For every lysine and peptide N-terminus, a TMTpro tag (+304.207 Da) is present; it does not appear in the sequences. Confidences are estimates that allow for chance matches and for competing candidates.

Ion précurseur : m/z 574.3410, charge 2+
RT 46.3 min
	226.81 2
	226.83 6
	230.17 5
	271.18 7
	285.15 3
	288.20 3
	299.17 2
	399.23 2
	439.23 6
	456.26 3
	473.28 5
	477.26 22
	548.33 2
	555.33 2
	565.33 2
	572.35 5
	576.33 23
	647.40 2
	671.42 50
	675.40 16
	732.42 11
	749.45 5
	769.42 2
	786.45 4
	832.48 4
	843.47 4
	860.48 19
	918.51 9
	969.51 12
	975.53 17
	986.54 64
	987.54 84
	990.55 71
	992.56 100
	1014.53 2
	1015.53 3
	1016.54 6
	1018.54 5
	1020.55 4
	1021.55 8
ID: GDVVGQIR [confident]
PTMs: only the fixed ones
Error: -0.6 ppm
Explained intensity: 32%
Bond coverage: 6 of 7
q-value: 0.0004
Protein match: Asparaginase (Bd2485, Q6MKB9)
Location: 350-357
Order taken from the database: I7-R8
Identified fragments: y2-NH3 at 271.18 | int(VGQ) at 285.15 | y2 at 288.20 | int(GQI) at 299.17 | y3-NH3 at 399.23 | y4-NH3 at 456.26 | y4 at 473.28 | b2 at 477.26 | a3 at 548.33 | y5-NH3 at 555.33 | precursor-H2O++ at 565.33 | y5 at 572.35 | b3 at 576.33 | a4 at 647.40 | y6 at 671.42 | b4 at 675.40 | b5 at 732.42 | y7-NH3 at 769.42 | y7 at 786.45 | a6 at 832.48 | b6 at 860.48

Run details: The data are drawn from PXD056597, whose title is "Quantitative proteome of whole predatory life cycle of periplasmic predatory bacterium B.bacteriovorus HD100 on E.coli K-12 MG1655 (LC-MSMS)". The biological source of the sample is Bdellovibrio bacteriovorus HD100. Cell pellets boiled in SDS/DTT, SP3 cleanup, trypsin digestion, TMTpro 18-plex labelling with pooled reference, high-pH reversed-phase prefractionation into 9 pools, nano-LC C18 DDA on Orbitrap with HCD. Experimental condition: strain: HD100 and K-12 MG1655; material: cell pellet; genotype: wild type; medium: Ca/HEPES buffer. Proteolysis: trypsin. Measured on Orbitrap Fusion Lumos.